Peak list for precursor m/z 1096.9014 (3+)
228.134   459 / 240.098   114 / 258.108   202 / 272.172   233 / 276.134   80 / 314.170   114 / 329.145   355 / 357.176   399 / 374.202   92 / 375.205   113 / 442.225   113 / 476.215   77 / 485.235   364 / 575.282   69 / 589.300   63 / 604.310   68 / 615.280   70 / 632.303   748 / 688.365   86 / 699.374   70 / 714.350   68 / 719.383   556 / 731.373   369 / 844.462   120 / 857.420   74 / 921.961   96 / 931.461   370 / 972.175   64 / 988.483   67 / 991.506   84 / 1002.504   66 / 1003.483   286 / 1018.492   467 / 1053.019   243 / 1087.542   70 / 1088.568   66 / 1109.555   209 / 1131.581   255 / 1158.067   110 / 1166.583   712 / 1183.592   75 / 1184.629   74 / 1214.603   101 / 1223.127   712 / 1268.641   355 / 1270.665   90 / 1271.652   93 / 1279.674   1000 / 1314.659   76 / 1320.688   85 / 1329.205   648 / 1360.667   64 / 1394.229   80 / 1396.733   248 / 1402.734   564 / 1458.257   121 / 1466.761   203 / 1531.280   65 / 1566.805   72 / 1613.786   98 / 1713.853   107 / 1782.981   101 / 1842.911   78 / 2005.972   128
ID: (carb)-LAEQFVLLNLVYETTDKHLSPDGQYVPR
Match probability: 0.99
Theoretical neutral mass: 3287.6826 Da
Precursor mass error: -0.1 ppm
Bonds covered: 20 of 27
From protein: Anterior gradient protein 2 homolog (AGR2, O95994)
Residues: 100-127
Taxon: Homo sapiens
Observed mass: 3287.682 Da
Marked peaks:
228.134 b2
240.098 EQ-H2O internal
258.108 EQ internal
272.172 y2
276.134 QF internal
329.145 AEQ internal
357.176 b3
375.205 QFV internal
476.215 AEQF internal
485.235 b4
604.310 a5
615.280 b5-NH3
632.303 b5
714.350 b6-NH3
719.383 y6
731.373 b6
844.462 b7
857.420 y15++
921.961 y16++
931.461 y8
1003.483 y17++
1018.492 y9
1053.019 y18++
1109.555 y19++
1131.581 y10
1158.067 y20-NH3++
1166.583 y20++
1214.603 y21-NH3++
1223.127 y21++
1268.641 y11
1270.665 y22-H2O++
1279.674 y22++
1320.688 y23-NH3++
1329.205 y23++
1394.229 y24-NH3++
1396.733 y12
1402.734 y24++
1458.257 y25-NH3++
1466.761 y25++
1531.280 y26++
1566.805 y27++
1713.853 y15
1842.911 y16
2005.972 y17

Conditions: Sample from Homo sapiens. Sample details: material: lung tissue; clinical group: lung adenocarcinoma tumor; method: nanoLC-MS/MS, Q Exactive Plus, data-dependent, label-free. Protease used: trypsin. Fragmentation mode: HCD.